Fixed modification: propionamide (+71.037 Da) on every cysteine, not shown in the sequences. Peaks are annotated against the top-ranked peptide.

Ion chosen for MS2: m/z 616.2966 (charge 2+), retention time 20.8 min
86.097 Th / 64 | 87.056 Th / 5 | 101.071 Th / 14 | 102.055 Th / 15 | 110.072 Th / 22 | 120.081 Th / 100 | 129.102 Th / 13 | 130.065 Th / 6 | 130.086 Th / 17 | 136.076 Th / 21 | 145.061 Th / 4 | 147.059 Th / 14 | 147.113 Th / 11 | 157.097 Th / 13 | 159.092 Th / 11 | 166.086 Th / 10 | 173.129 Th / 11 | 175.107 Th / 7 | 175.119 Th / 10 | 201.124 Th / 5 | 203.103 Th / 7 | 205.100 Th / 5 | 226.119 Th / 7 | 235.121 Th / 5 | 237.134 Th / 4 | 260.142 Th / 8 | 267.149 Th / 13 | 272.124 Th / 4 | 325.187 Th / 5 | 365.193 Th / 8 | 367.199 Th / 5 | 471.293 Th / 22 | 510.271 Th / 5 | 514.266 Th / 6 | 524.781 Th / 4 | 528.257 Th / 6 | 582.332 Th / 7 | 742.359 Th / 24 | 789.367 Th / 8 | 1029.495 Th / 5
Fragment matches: 120.08 imm(F) | 86.10 imm(L/I) | 742.36 y6 | 136.08 imm(Y) | 130.09 y1-17 | 129.10 y1-18 | 147.11 y1 | 203.10 b2 | 175.11 a2 | 514.27 y4 | 367.20 y3 | 1029.50 y8
Plausible peptides:
1. TTCLPMFGYK, secure
Mods: only the fixed ones; Formula: C56H86N12O15S2; Calculated monoisotopic mass: 1230.5777 Da; Taxon: Homo sapiens; Measured neutral mass: 1230.579 Da; Order taken from the database: C3-L4, P5-M6, G8-Y9

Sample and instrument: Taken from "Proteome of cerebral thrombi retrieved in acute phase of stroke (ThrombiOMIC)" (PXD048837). The sample comes from Homo sapiens. Sample details: material: cerebral thrombus; clinical group: acute ischemic stroke with large vessel occlusion; treatment: mechanical thrombectomy; extract: gel portion 130-40 kDa, in-gel tryptic digest. Proteins were proteolysed with trypsin. Instrument: Q Exactive, HCD.